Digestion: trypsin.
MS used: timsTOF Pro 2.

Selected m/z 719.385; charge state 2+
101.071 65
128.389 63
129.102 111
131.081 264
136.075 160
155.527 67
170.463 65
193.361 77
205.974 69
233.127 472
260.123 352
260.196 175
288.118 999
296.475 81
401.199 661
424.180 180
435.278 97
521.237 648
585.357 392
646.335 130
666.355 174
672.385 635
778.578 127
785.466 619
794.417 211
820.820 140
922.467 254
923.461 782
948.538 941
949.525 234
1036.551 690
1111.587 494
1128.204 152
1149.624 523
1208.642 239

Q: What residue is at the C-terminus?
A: Lysine, written K.

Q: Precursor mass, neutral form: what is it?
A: By the relation M = (m/z − 1.00728) × 2, M is 1436.755 Da.

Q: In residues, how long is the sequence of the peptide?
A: 13 residues.

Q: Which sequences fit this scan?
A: AGTPYYISPEVLK 0.99

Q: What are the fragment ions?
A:
m/z 948.538: y8
m/z 672.385: y6
m/z 785.466: y7
m/z 1111.587: y9
m/z 585.357: y5
m/z 1208.642: y10
m/z 424.180: internal PYY
m/z 260.196: y2
m/z 136.075: imm Y
m/z 646.335: y11-H2O^2+
m/z 129.102: y1-H2O
m/z 101.071: a2

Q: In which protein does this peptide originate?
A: Calcium-dependent protein kinase 1 (GSPATT00001207001, A0CW38), residues 202 to 214; it is shared, with other genes numbering 6.